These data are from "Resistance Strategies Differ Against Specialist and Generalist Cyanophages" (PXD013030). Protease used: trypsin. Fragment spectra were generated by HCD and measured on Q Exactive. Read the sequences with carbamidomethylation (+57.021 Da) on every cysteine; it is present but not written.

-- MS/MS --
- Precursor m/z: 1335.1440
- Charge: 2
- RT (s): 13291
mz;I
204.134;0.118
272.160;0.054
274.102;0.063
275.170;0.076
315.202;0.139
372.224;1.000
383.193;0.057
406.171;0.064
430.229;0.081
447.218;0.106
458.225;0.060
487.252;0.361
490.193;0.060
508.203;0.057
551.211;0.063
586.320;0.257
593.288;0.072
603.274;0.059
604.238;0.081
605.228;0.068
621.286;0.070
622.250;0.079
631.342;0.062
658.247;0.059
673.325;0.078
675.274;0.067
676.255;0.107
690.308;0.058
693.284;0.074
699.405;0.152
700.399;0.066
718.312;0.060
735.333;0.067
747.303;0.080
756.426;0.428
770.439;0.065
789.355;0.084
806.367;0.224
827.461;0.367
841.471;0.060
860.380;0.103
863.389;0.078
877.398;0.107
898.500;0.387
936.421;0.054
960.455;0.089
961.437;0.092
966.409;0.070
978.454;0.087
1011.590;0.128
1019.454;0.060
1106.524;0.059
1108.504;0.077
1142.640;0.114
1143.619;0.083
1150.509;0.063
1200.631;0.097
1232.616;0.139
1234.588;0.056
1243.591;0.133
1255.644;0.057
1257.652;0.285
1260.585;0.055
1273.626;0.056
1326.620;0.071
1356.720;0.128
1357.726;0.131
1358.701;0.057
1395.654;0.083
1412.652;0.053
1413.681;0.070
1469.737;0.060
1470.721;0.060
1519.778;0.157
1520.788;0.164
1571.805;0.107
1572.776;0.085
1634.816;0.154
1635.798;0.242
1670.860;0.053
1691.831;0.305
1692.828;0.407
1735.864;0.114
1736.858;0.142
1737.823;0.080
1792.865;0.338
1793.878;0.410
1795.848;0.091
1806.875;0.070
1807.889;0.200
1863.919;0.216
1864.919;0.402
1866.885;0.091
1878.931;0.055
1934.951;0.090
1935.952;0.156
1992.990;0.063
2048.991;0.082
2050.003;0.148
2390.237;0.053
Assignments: no assignments
Peptide candidates: unknown